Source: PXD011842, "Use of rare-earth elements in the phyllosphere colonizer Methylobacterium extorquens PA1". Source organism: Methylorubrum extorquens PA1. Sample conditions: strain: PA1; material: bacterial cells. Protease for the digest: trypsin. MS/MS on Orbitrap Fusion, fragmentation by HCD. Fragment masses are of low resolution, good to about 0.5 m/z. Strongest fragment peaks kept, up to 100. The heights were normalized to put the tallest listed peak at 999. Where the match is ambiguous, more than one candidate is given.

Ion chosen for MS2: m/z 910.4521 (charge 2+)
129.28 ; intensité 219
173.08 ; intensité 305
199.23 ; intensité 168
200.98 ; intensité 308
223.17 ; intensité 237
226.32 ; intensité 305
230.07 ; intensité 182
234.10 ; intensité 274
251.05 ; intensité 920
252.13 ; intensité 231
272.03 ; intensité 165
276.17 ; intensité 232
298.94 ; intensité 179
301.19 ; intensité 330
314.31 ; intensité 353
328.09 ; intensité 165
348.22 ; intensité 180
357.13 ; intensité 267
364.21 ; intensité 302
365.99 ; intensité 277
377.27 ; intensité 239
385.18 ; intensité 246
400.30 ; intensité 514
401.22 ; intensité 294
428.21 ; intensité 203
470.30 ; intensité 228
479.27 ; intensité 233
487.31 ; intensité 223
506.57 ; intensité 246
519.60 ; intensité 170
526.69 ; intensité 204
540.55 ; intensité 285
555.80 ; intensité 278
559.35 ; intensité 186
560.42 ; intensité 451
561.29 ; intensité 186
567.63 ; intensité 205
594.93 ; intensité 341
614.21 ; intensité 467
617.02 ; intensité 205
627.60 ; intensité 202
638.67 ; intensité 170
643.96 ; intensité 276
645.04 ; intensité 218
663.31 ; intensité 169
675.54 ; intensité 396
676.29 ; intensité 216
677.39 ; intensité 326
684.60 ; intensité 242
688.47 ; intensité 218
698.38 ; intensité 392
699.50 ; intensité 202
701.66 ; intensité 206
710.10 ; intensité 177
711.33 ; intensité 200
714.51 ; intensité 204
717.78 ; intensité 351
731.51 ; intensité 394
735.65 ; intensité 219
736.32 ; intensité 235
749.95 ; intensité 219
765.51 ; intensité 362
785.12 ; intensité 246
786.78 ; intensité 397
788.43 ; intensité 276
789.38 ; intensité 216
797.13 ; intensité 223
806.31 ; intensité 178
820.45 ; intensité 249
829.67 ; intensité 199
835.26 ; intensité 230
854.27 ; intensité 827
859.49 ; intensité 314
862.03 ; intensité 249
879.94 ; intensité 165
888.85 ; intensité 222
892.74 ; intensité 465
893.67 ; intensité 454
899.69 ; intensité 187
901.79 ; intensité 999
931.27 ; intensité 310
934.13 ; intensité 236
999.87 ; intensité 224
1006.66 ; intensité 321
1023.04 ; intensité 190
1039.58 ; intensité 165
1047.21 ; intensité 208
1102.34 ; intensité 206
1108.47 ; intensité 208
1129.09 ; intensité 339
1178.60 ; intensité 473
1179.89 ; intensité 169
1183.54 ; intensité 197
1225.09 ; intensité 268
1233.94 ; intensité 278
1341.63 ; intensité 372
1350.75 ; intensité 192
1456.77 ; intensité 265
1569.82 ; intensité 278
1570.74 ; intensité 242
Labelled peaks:
276.17	y2+
560.42	y5+
675.54	y6+
788.43	y7+
859.49	y8+
1006.66	y9+
1178.60	y11+
1341.63	y12+
1456.77	y13+
1569.82	y14+
854.27	y15++
251.05	b2+
364.21	b3+
479.27	b4+
223.17	a2+
901.79	precursor-H2O++
561.29	y5+ 13C
1570.74	y14+ 13C
Putative peptide: LHLDYGDFAIDGNLTR
Est. probability: 99%
Modifications: none
Elemental formula: C81H122N22O26
Calculated mass: 1818.8901 Da
Error: -0.2 ppm
Backbone bonds with an ion: 11 of 15